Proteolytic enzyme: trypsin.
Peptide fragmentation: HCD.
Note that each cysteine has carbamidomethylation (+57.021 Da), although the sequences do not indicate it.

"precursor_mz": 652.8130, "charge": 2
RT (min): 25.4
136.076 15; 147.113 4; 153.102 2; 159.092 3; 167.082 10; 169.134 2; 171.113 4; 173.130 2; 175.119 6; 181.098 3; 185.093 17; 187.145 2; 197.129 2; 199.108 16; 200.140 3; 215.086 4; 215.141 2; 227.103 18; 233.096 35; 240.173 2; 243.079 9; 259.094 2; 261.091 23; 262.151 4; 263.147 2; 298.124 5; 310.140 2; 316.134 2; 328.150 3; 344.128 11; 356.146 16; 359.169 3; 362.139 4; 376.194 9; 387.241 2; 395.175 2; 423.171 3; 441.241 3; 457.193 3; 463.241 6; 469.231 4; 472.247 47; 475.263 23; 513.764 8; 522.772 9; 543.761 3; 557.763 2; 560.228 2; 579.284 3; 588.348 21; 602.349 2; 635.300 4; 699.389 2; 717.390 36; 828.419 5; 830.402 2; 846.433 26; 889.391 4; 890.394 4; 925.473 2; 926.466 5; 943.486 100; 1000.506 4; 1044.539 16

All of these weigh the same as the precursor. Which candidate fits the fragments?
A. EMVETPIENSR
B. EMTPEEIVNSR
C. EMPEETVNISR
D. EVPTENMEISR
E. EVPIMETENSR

B

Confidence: almost certain
Marked peaks: 171.113: int(TP-CO); 175.119: y1; 181.098: int(TP-H2O); 199.108: int(TP); 227.103: int(PE); 233.096: a2; 243.079: b2-H2O; 259.094: int(EE); 261.091: b2; 262.151: y2; 310.140: int(TPE-H2O); 328.150: int(TPE); 344.128: b3-H2O; 356.146: int(PEE); 359.169: y3-NH3; 362.139: b3; 376.194: y3; 457.193: int(TPEE); 463.241: y8-H2O^2+; 469.231: int(PEEI); 472.247: y8^2+; 475.263: y4; 513.764: y9-H2O^2+; 522.772: y9^2+; 579.284: y10-H2O^2+; 588.348: y5; 717.390: y6; 828.419: y7-H2O; 846.433: y7; 925.473: y8-H2O; 926.466: y8-NH3; 943.486: y8; 1044.539: y9